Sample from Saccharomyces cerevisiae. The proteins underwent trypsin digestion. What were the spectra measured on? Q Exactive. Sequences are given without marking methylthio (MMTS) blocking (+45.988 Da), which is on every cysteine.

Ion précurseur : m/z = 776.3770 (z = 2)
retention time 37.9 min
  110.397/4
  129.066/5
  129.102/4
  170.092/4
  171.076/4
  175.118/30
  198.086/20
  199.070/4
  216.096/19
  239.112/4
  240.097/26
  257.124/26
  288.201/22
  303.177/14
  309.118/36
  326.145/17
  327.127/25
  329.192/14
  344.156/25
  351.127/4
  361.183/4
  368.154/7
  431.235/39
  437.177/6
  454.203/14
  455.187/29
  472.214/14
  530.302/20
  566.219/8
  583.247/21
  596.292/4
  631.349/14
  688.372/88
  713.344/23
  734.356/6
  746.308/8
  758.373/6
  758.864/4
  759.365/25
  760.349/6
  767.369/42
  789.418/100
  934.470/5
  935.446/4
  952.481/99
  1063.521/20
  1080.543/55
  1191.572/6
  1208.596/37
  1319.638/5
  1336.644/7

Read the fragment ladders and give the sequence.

Precursor (2+) at m/z 776.3770: neutral mass 1550.739 Da.

y series, read from the C-terminus, beginning at water plus a proton (19.018):
y1 175.118: +156.100 = R
y2 303.177: +128.059 = Q
y3 431.235: +128.058 = Q
y4 530.302: +99.067 = V
y5 631.349: +101.047 = T
y6 688.372: +57.023 = G
y7 789.418: +101.046 = T
y8 952.481: +163.063 = Y
y9 1080.543: +128.062 = Q
y10 1208.596: +128.053 = Q
y11 1336.644: +128.048 = Q
MH+ - last y ion: 215.10 = possibly N + T, or Q + S

The b ladder begins at 1.007 (a proton) and is read from the N-terminus:
b2 216.096: +215.089 = possibly N + T, or Q + S
b3 344.156: +128.060 = Q
b4 472.214: +128.058 = Q

These singly charged ions give only part of the sequence: [215.089 Da]QQQYTGTVQQR.

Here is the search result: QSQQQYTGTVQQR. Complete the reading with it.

The gap of 215.089 is QS, calculated 215.091.
Peptide mass: 1550.744 Da (calculated).

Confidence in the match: almost certain
Marked peaks: y(1) (175.12) | b(2)-H2O (198.09) | b(2)-NH3 (199.07) | b(2) (216.10) | internal-QQ (257.12) | y(2) (303.18) | b(3)-H2O (326.15) | b(3)-NH3 (327.13) | b(3) (344.16) | y(3) (431.24) | b(4)-H2O (454.20) | b(4)-NH3 (455.19) | b(4) (472.21) | y(4) (530.30) | b(5)-NH3 (583.25) | y(10)-NH3++ (596.29) | y(5) (631.35) | y(6) (688.37) | b(6)-NH3 (746.31) | parent-H2O++ (767.37) | y(7) (789.42) | y(8)-H2O (934.47) | y(8)-NH3 (935.45) | y(8) (952.48) | y(9)-NH3 (1063.52) | y(9) (1080.54) | y(10)-NH3 (1191.57) | y(10) (1208.60) | y(11)-NH3 (1319.64) | y(11) (1336.64)